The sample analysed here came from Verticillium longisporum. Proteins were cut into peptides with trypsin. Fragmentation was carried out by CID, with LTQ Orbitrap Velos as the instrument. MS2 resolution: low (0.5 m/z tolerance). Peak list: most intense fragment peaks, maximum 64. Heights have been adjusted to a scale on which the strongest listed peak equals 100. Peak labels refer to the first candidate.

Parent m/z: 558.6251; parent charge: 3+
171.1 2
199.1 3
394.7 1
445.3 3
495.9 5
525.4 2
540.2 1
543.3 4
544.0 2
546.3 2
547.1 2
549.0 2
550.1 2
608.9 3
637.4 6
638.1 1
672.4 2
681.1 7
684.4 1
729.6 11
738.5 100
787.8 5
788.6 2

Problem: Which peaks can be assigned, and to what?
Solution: 445.3 is y8++, 495.9 is y9++, 608.9 is y11++, 637.4 is y12++, 681.1 is y13++, 738.5 is y14++, 787.8 is y15++, 199.1 is b2+, 729.6 is y14-H2O++

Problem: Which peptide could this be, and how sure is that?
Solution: {"VVDSGILTTHTNFGGR": "99%"}

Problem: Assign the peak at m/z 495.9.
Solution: At m/z 495.9 the ion is y9++, which denotes the last 9 residues (TTHTNFGGR), charge 2+.